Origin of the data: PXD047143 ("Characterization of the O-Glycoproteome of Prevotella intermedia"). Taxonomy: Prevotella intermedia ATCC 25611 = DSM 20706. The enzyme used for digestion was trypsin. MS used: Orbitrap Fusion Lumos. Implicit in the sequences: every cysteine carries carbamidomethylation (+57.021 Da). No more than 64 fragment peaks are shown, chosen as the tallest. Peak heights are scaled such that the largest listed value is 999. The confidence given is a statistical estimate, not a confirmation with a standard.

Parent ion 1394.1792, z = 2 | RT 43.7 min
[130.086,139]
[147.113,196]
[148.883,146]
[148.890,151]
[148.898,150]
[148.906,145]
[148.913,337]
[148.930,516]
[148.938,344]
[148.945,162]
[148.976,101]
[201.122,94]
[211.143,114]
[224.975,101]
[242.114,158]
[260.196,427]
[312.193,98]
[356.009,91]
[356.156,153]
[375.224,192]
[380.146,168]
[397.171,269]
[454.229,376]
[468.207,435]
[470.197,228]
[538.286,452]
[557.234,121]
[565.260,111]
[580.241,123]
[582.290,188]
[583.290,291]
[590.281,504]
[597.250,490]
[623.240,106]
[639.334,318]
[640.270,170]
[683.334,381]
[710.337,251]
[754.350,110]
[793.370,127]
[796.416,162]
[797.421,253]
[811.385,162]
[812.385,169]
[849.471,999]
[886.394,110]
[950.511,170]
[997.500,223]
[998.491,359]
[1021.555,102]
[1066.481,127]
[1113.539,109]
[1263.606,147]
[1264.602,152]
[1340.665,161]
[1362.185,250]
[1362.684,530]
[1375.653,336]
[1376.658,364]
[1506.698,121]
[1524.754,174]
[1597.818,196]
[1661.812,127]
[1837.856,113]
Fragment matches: {"147.113": "y1", "260.196": "y2", "375.224": "y3", "538.286": "y4", "639.334": "y5", "849.471": "y7", "950.511": "y8", "1021.555": "y9", "1524.754": "y14", "1661.812": "y15", "242.114": "b2", "356.156": "b3", "470.197": "b4", "557.234": "b5", "998.491": "b9", "1263.606": "b11", "1506.698": "b14", "1837.856": "b17", "1264.602": "b23^2", "130.086": "y1-NH3", "1597.818": "y15-CH4SO", "640.270": "b6-H2O", "1362.185": "precursor-CH4SO^2", "312.193": "int. TPL", "380.146": "int. TYD", "590.281": "int. PLTYD", "1362.684": "precursor-CH4SO^2 M+1"}
Call: (+26)-TNNNSTLNLQHGGEIM(ox)ATPLTYDIK [90%]
Mass error: -3.8 ppm | Measured neutral mass: 2786.344 Da | Order not shown by the fragments: T1-N2, T6-L9, G12-E14, I15-M16, P19-L20